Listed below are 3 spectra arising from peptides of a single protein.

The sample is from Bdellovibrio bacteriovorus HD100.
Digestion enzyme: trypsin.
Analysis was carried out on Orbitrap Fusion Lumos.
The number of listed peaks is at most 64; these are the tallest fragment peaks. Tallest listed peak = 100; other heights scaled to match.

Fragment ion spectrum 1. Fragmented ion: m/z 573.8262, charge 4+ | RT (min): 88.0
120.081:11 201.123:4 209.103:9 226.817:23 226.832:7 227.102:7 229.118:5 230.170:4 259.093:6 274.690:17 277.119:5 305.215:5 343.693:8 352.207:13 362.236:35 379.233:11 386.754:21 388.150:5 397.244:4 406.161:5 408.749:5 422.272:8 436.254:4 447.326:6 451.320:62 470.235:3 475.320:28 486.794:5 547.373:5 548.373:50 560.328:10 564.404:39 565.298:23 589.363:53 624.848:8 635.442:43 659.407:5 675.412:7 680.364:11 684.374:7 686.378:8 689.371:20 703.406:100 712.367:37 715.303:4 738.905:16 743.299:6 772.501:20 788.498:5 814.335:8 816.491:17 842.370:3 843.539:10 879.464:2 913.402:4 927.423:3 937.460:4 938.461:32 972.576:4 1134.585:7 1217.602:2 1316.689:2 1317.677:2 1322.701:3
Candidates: {"[TMTpro]-GLNNLVEEFEAHAIK[TMTpro]": "very high"}
Labelled peaks: 451.320 y1 | 564.404 y2 | 635.442 y3 | 772.501 y4 | 386.754 y4++ | 843.539 y5 | 422.272 y5++ | 972.576 y6 | 486.794 y6++ | 560.328 y7++ | 624.848 y8++ | 689.371 y9++ | 738.905 y10++ | 362.236 b1 | 475.320 b2 | 589.363 b3 | 703.406 b4 | 816.491 b5 | 547.373 y2-NH3 | 680.364 y9-H2O++ | 686.378 b4-NH3 | 447.326 a2 | 675.412 a4 | 788.498 a5 | 201.123 VE-CO internal | 209.103 AH internal | 229.118 VE internal | 259.093 EE internal | 277.119 EF internal | 388.150 EEF-H2O internal | 406.161 EEF internal | 120.081 immonium F | 305.215 intact tag

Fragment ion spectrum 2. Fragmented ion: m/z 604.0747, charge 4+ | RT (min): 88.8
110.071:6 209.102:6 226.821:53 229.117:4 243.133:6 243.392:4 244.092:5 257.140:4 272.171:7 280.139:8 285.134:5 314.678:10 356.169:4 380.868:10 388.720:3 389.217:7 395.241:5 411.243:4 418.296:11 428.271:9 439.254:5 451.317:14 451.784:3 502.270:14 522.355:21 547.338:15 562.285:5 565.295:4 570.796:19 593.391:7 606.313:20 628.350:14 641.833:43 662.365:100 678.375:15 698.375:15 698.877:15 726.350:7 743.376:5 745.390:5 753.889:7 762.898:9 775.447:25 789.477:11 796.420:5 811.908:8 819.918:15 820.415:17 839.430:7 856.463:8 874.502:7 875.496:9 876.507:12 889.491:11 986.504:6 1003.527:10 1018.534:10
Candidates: {"[TMTpro]-LEDINELAAHFLDAERPR": "very high"}
Labelled peaks: 272.171 y2 | 428.271 y3 | 628.350 y5 | 314.678 y5++ | 743.376 y6 | 856.463 y7 | 1003.527 y8 | 502.270 y8++ | 570.796 y9++ | 380.868 y9+++ | 606.313 y10++ | 641.833 y11++ | 698.375 y12++ | 762.898 y13++ | 819.918 y14++ | 418.296 b1 | 547.338 b2 | 662.365 b3 | 775.447 b4 | 889.491 b5 | 1018.534 b6 | 411.243 y3-NH3 | 726.350 y6-NH3 | 839.430 y7-NH3 | 986.504 y8-NH3 | 562.285 y9-NH3++ | 753.889 y13-H2O++ | 209.102 AH internal | 229.117 DI internal | 243.133 EL internal | 244.092 NE internal | 257.140 HF-CO internal | 280.139 AAH internal | 285.134 HF internal | 356.169 AHF internal | 110.071 immonium H | 698.877 y12++ M+1 | 820.415 y14++ M+1

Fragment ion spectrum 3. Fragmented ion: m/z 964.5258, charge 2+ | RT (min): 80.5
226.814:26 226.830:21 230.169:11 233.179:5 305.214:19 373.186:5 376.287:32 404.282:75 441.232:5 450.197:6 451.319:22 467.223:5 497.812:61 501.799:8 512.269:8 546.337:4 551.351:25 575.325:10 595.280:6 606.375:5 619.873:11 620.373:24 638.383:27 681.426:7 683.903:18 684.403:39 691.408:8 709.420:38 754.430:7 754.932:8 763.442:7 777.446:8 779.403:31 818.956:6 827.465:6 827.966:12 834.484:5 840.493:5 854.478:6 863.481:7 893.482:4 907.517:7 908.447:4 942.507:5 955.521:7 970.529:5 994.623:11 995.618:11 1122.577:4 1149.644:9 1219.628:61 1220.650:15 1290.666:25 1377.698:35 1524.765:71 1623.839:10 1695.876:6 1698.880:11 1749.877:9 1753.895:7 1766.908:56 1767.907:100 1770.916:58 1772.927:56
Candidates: {"[TMTpro]-VFSAPTLEAIQYER": "very high"}
Labelled peaks: 467.223 y3 | 595.280 y4 | 779.403 y6 | 908.447 y7 | 1122.577 y9 | 1219.628 y10 | 1290.666 y11 | 1377.698 y12 | 1524.765 y13 | 404.282 b1 | 551.351 b2 | 638.383 b3 | 709.420 b4 | 907.517 b6 | 1149.644 b8 | 450.197 y3-NH3 | 620.373 b3-H2O | 691.408 b4-H2O | 376.287 a1 | 681.426 a4 | 955.521 precursor-H2O++ | 441.232 PTLE internal | 512.269 PTLEA internal | 305.214 intact tag

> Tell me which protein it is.
Transcriptional regulator (dctD, Q6MJ90).

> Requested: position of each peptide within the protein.
VFSAPTLEAIQYER (32-45), LEDINELAAHFLDAERPR (314-331), GLNNLVEEFEAHAIK (401-415).

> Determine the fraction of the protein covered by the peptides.
47/452 residues (10%).